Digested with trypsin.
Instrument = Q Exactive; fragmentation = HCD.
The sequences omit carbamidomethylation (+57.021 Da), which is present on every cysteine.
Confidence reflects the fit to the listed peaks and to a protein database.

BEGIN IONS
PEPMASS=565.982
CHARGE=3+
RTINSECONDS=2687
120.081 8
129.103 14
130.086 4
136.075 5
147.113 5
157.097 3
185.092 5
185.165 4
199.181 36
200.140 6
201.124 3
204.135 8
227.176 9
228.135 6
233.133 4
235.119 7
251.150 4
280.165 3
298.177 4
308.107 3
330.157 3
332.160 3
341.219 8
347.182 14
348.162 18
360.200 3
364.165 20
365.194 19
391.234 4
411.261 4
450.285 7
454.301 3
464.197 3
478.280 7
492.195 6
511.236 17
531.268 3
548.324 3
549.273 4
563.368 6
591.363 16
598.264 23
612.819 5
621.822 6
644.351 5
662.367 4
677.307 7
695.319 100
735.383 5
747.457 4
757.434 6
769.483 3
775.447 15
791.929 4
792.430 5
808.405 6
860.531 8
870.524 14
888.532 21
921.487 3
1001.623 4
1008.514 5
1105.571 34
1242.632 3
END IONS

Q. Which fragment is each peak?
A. y1 +K at 147.11, y2 +G at 204.14, y3 +C at 364.17, y4 +F at 511.24, y5 +S at 598.26, y6 +P at 695.32, y6++ at 348.16, y7 +I at 808.41, y8 +L at 921.49, y9 +S at 1008.51, y10 +P at 1105.57, y11 +H at 1242.63, y11++ at 621.82, y13++ +NI at 735.38, y14++ +I at 791.93, b2 +II at 227.18, b3 +N at 341.22, b4 +I at 454.30, b5 +H at 591.36, b7 +PS at 775.45, b8 +L at 888.53, b9 +I at 1001.62, y1-H2O at 129.10, y1-NH3 at 130.09, y6-H2O at 677.31, y11-H2O++ at 612.82, b7-H2O at 757.43, b8-H2O at 870.52, a2 at 199.18, a5 at 563.37, a7 at 747.46, a8 at 860.53, int(PS-CO) at 157.10, int(PS) at 185.09, int(IN-CO) at 200.14, int(SL) at 201.12, int(IN) at 228.14, int(HP) at 235.12, int(IH) at 251.15, int(PSL-H2O) at 280.17, int(PSL) at 298.18, int(FC) at 308.11, int(PSF) at 332.16, int(NIH) at 365.19, int(PSLI) at 411.26, int(INIH) at 478.28, int(PSFC) at 492.20, immonium F at 120.08, y14++ iso1 at 792.43

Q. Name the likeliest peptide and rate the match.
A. IINIHPSLIPSFCGK (almost certain, 99%)

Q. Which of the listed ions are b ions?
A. b2, b3, b4, b5, b7, b8 and b9.